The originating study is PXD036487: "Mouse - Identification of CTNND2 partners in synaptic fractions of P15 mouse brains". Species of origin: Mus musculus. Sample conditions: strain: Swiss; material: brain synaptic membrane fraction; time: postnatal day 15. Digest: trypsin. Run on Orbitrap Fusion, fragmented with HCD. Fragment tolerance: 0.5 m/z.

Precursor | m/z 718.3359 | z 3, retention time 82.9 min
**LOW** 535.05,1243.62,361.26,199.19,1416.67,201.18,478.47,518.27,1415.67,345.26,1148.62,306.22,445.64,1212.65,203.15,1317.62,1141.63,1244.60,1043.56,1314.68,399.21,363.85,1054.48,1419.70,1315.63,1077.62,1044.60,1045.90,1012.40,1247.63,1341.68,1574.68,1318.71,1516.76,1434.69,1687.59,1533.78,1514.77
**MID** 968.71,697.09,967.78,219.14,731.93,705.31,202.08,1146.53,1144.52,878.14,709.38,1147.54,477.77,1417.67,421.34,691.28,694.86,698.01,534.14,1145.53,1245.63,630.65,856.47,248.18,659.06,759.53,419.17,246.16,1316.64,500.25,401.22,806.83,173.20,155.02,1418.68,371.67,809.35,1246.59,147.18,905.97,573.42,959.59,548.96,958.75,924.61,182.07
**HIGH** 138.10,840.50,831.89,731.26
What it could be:
1. AM(ox)SDDTVTAVCCTLHEVITK (confidence 99%)
Mods: oxidation on M2 | Molecular formula: C88H149N23O33S3 | Theoretical neutral mass: 2151.9850 Da | Precursor error: +0.4 ppm | Intensity explained: 29% | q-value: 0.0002 | Observed mass: 2151.986 Da
Peak identities: {"y1": 147.18, "y2": 248.18, "y3": 361.26, "y6++": 363.85, "y9": 1043.56, "y10": 1146.53, "y11": 1245.63, "y12": 1316.64, "y12++": 659.06, "y13": 1417.67, "y14": 1516.76, "y17++": 924.61, "y18++": 967.78, "y19+++": 694.86, "b2": 219.14, "b3": 306.22, "b8++": 419.17, "b13": 1314.68, "b14-H2O++": 705.31, "y13++ or y6-NH3": 709.38, "y15++ or a8": 809.35, "y9 M+1": 1044.60, "y10 M+1": 1147.54, "y11 M+1": 1246.59, "b13 M+1": 1315.63, "y12 M+1": 1317.62, "y13 M+1": 1418.68}